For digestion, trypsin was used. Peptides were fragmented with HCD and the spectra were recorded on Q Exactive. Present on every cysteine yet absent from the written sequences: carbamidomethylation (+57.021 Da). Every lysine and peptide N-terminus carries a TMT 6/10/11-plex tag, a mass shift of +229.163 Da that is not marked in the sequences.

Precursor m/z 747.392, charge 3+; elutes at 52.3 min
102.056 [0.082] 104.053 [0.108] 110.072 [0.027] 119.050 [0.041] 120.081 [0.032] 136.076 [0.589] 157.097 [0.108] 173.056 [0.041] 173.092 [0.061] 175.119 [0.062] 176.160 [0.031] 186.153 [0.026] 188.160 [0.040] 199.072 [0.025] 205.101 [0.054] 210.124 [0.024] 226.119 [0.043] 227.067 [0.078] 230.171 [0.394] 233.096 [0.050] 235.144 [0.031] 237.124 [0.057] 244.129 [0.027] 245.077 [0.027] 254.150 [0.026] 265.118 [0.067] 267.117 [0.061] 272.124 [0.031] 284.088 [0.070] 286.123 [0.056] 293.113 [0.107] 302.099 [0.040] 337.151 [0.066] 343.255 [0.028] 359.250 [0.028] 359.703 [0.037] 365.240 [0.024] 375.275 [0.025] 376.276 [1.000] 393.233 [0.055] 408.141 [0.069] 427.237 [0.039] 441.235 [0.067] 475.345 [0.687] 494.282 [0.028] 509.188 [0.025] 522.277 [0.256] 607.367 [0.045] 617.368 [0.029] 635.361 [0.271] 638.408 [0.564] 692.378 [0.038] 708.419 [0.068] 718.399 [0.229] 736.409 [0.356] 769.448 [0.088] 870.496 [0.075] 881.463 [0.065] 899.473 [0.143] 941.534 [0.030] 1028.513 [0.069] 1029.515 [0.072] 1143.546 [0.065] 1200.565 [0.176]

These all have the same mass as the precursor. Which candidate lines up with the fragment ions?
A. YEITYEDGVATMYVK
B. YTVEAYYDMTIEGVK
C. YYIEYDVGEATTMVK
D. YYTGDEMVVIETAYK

A

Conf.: almost certain, 99%
Ions assigned:
376.28 y1
475.35 y2
638.41 y3
769.45 y4
870.50 y5
941.53 y6
393.23 b1
522.28 b2
635.36 b3
736.41 b4
899.47 b5
1028.51 b6
1143.55 b7
1200.57 b8
359.25 y1-NH3
427.24 y5-NH3++
718.40 b4-H2O
881.46 b5-H2O
365.24 a1
494.28 a2
607.37 a3
708.42 a4
157.10 int. GV
173.06 int. DG
173.09 int. AT
205.10 int. TM-CO
227.07 int. ED-H2O
233.10 int. TM
237.12 int. TY-CO
245.08 int. ED
265.12 int. TY
272.12 int. DGV
284.09 int. EDG-H2O
293.11 int. YE
302.10 int. EDG
408.14 int. YED
509.19 int. TYED
102.06 imm E
104.05 imm M
136.08 imm Y
230.17 cleaved tag
1029.52 b6 M+1